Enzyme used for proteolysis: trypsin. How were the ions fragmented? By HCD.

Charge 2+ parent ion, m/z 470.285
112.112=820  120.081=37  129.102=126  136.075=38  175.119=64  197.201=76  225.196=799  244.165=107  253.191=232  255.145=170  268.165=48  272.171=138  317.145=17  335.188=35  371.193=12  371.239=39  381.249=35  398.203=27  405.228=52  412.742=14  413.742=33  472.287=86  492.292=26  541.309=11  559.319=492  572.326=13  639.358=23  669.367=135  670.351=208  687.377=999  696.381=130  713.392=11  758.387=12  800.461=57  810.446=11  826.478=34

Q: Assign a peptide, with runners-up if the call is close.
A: LLPGSPTVR
Match confidence: very high

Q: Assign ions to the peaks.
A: 175.119 = y(1) +R | 472.287 = y(4) +PTV | 559.319 = y(5) +S | 713.392 = y(7) +PG | 826.478 = y(8) +L | 413.742 = y(8)++ | 381.249 = b(4) | 541.309 = y(5)-H2O | 405.228 = y(8)-NH3++

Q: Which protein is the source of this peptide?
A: Uncharacterized protein CD300LD-AS1 (CD300LD-AS1, Q96MU5), residues 210 to 218.